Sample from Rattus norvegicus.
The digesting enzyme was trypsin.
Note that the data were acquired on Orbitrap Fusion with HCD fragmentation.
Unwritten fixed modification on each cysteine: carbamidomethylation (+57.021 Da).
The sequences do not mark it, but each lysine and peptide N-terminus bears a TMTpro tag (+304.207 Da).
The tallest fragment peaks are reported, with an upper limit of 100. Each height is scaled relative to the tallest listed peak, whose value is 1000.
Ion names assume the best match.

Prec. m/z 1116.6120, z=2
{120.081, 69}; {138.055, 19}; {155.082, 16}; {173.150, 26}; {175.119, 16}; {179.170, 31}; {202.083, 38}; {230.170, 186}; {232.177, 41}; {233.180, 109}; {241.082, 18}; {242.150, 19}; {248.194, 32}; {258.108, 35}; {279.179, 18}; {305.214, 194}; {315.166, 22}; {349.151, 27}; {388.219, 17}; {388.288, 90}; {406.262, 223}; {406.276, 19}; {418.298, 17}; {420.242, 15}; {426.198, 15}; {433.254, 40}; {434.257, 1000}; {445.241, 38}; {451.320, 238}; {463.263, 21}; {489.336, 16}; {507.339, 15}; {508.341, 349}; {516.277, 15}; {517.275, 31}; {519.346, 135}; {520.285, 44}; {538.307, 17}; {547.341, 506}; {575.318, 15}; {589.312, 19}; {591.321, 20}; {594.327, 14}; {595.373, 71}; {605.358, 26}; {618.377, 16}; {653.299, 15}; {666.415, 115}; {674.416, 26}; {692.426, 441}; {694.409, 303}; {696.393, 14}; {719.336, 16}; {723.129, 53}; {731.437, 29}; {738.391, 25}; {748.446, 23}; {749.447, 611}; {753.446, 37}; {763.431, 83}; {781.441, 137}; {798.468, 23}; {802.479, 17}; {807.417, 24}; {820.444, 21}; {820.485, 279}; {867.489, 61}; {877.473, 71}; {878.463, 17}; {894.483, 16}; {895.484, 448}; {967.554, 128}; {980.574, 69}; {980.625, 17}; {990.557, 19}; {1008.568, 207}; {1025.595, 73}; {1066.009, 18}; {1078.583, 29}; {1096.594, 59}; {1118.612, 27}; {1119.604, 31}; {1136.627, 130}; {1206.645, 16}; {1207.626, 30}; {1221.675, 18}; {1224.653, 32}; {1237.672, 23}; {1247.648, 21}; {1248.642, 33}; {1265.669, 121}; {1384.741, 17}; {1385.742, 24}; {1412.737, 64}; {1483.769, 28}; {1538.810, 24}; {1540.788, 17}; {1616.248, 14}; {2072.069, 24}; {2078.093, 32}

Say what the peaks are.
y1 at 451.32, y2 at 508.34, y3 at 595.37, y4 at 692.43, y5 at 749.45, y6 at 820.49, y7 at 967.55, y8 at 1096.59, y9 at 1224.65, y12 at 1538.81, b1 at 434.26, b2 at 547.34, b3 at 694.41, b4 at 781.44, b5 at 895.48, b6 at 1008.57, b7 at 1136.63, b8 at 1265.67, b9 at 1412.74, b10 at 1483.77, b11 at 1540.79, y4-H2O at 674.42, y5-H2O at 731.44, y6-H2O at 802.48, y8-H2O at 1078.58, y9-H2O at 1206.65, y9-NH3 at 1207.63, b4-H2O at 763.43, b5-H2O at 877.47, b5-NH3 at 878.46, b6-H2O at 990.56, b7-H2O at 1118.61, b7-NH3 at 1119.60, b8-H2O at 1247.65, b8-NH3 at 1248.64, a1 at 406.26, a2 at 519.35, a3 at 666.42, a4 at 753.45, a5 at 867.49, a6 at 980.57, a8 at 1237.67, a9 at 1384.74, internal GP at 155.08, internal SN at 202.08, internal LQ at 242.15, internal QE at 258.11, internal SNL at 315.17, internal FSN at 349.15, imm. F at 120.08, whole tag at 305.21, a9 13C at 1385.74

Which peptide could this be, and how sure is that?
ELFSNLQEFAGPSGK
Confidence in the match: 0.99

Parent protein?
Thiol methyltransferase 1A (Tmt1a, Q3KRE2), residues 57 to 71 (not unique: other genes encoding it, 1).

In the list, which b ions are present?
b1, b2, b3, b4, b5, b6, b7, b8, b9, b10 and b11.

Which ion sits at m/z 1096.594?
m/z: 1096.594 | Ion: y8 | Description: the last 8 residues (EFAGPSGK), charge 1+